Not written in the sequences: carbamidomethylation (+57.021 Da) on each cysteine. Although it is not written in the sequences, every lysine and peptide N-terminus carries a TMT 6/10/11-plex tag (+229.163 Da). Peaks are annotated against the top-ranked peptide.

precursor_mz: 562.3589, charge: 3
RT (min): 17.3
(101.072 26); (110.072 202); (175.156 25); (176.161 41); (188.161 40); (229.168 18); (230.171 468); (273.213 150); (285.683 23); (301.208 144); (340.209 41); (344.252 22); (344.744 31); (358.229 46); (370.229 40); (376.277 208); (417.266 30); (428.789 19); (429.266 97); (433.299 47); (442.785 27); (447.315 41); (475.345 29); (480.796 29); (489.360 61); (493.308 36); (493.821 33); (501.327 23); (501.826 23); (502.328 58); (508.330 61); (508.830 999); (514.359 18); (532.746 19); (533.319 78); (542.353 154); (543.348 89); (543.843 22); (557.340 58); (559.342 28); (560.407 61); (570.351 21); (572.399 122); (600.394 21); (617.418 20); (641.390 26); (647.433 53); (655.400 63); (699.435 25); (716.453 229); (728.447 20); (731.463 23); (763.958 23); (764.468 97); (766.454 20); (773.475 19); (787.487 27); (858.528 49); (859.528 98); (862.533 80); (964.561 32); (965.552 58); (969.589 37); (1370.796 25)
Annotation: immonium Q (101.072); cleaved tag (230.171); y_1 (376.277); b_4^2 (442.785); y_2 (475.345); b_5^2 (493.308); b_6^2 (557.340); y_3 (572.399); b_8^2 (655.400); y_7 (969.589)
Ranked matches:
* EKPATQPVK, 90%
Modifications: only the fixed ones; Molecular formula: C68[13C]12H136N15[15N]3O20; Calculated monoisotopic mass: 1684.0492 Da; Backbone bonds with an ion: 6 of 8; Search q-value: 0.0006; Protein: Dystrophin (DMD, P11532); Protein's organism: Homo sapiens

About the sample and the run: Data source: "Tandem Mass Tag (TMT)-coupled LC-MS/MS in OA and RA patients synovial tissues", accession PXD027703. The sample was taken from Homo sapiens. Recorded for this sample: run type: fraction series; material: synovial tissue; mixed groups: rheumatoid arthritis pools and osteoarthritis pools; extract: high pH reversed-phase peptide fraction. The peptides result from digestion with trypsin. Note that the data were acquired on Q Exactive with HCD fragmentation.